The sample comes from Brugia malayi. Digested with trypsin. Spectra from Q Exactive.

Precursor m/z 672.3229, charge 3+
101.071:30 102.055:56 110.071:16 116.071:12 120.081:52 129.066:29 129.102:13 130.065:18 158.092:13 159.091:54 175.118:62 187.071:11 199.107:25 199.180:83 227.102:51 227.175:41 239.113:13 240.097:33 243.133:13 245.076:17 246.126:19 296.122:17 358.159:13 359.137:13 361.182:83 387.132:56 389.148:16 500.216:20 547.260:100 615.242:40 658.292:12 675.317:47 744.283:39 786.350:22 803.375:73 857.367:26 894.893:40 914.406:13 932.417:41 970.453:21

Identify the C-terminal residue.
Arginine [R].

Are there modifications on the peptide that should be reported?
Yes, it has carbamidomethylation on C5.

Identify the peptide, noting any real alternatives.
LLPEC[Carbamidomethyl]LDELEQQWGER, probability 0.99

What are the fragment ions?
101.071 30 immonium Q
102.055 56 immonium E
110.071 16 none
116.071 12 none
120.081 52 none
129.066 29 none
129.102 13 none
130.065 18 none
158.092 13 y1-NH3
159.091 54 immonium W
175.118 62 y1
187.071 11 internal GE
199.107 25 internal PE-CO
199.180 83 a2
227.102 51 internal PE
227.175 41 b2
239.113 13 none
240.097 33 none
243.133 13 internal EL
245.076 17 internal DE
246.126 19 none
296.122 17 none
358.159 13 internal LDE
359.137 13 none
361.182 83 y3
387.132 56 internal PEC[Carbamidomethyl]
389.148 16 internal C[Carbamidomethyl]LD
500.216 20 internal LPEC[Carbamidomethyl]
547.260 100 y4
615.242 40 internal PEC[Carbamidomethyl]LD
658.292 12 y5-NH3
675.317 47 y5
744.283 39 internal PEC[Carbamidomethyl]LDE
786.350 22 y6-NH3
803.375 73 y6
857.367 26 none
894.893 40 y14++
914.406 13 y7-H2O
932.417 41 y7
970.453 21 b8

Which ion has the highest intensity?
The annotation at m/z 547.260 is y4, which stands for the last 4 residues (WGER), charge 1+.

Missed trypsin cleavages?
None.